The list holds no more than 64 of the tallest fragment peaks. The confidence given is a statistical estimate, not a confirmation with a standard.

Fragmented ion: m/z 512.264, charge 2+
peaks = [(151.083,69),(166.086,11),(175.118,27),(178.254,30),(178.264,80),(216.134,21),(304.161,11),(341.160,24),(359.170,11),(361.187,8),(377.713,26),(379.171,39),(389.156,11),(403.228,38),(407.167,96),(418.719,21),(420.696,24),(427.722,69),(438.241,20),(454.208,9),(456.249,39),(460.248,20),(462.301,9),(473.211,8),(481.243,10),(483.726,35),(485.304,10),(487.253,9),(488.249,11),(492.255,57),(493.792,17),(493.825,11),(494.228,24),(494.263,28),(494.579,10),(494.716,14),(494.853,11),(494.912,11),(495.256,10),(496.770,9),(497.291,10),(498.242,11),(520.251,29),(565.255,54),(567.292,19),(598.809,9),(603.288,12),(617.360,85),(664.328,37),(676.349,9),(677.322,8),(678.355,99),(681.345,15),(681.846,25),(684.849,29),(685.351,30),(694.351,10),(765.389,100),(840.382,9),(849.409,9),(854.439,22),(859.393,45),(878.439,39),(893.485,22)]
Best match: (pyro)-QASHITVER
Confidence in the match: 0.99
Theoretical neutral mass: 1022.5145 Da | Explained intensity: 26% | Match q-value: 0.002 | Protein: Neurofilament medium polypeptide (NEFM, P07197) | Position in protein: 250-258 | Neutral mass: 1022.513 Da | Residues the ladder does not order: Q1-S3
Ions assigned: 175.12 y1 | 304.16 y2 | 377.71 y6^2+ | 379.17 a4 | 389.16 b4-H2O | 403.23 y3 | 407.17 b4 | 487.25 y4-NH3 | 492.26 a5 | 520.25 b5 | 603.29 b6-H2O | 617.36 y5 | 849.41 b8

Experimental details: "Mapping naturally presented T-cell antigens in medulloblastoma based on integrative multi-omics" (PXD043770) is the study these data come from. This sample is of Homo sapiens origin. Experimental condition: material: brain tumor tissue; clinical group: medulloblastoma; extract: HLA class I immunoprecipitation (W6/32). No protease digestion was performed before the peptides were measured. Precursors were fragmented using CID; instrument: Orbitrap Fusion Lumos.